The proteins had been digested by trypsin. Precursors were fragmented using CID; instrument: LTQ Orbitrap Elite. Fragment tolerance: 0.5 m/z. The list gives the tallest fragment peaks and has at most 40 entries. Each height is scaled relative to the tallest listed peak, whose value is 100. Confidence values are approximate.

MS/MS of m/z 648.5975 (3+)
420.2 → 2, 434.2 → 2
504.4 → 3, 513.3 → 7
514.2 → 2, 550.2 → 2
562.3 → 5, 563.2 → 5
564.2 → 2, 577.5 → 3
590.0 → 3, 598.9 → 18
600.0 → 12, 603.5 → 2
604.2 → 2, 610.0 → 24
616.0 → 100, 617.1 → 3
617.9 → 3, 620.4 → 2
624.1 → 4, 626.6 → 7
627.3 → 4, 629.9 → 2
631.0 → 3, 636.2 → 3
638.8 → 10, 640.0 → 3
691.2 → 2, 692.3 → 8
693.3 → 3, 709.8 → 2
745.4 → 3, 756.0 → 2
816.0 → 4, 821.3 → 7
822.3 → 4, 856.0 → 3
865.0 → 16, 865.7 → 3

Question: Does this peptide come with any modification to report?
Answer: Affirmative: phosphorylation on S8.

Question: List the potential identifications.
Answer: SKPAAADS[Phospho]EGEEEEDTAK, probability 90%; S[Phospho]KPAAADSEGEEEEDTAK, probability 10%
Same sequence; the site is what is uncertain.

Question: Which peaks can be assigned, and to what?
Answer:
420.2: b9-H3PO4++
434.2: y4+
504.4: y9++
513.3: b11-H3PO4++
562.3: b11++
563.2: y5+
564.2: y5+ 13C
616.0: p-H3PO4+++
691.2: b13++
692.3: y6+
693.3: y6+ 13C
709.8: y12++
745.4: y13++
821.3: y7+
822.3: y7+ 13C
865.0: y16++

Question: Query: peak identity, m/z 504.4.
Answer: The m/z 504.4 peak is y9++, meaning the last 9 residues (GEEEEDTAK), charge 2+.

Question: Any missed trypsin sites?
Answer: None were missed.

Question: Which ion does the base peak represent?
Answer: m/z 616.0 is identified as p-H3PO4+++, representing the whole peptide after loss of phosphoric acid.